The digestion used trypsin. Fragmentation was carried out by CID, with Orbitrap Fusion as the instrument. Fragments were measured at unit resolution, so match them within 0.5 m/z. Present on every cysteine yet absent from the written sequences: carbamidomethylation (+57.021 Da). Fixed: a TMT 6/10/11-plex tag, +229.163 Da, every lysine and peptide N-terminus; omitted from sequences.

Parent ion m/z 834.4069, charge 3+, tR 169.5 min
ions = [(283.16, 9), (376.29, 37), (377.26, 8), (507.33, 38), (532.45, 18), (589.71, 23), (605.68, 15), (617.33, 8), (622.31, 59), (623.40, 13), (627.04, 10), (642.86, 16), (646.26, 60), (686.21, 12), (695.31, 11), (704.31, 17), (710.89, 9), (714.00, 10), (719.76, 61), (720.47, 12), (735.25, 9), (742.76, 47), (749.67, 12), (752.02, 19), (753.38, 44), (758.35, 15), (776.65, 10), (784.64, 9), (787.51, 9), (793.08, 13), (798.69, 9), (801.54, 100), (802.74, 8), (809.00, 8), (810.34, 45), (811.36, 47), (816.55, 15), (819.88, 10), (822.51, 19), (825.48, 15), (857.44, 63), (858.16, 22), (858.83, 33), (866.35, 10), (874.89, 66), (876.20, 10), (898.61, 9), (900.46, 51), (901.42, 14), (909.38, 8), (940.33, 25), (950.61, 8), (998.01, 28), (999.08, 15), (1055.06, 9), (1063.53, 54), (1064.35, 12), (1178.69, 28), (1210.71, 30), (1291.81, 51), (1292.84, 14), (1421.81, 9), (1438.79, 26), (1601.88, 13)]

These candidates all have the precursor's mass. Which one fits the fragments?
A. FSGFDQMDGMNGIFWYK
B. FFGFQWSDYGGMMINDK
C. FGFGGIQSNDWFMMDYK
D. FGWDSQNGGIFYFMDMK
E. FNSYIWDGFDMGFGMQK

Choose D, FGWDSQNGGIFYFMDMK. Per candidate, the matched b and y ions number 2 for A, 3 for B, 6 for C, 18 for D and 2 for E.

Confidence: secure, 99%
Peak assignments: y1 376.29, y2 507.33, y6++ 532.45, b9++ 589.71, y3 622.31, y3 M+1 623.40, b10++ 646.26, b11++ or y10++ 719.76, y4 753.38, y11++ 776.65, b12++ 801.54, b5 822.51, b13++ 874.89, y5 900.46, y5 M+1 901.42, b14++ 940.33, b6 950.61, b15++ 998.01, y6 1063.53, y6 M+1 1064.35, b9 1178.69, y7 1210.71, b11 1438.79, b12 1601.88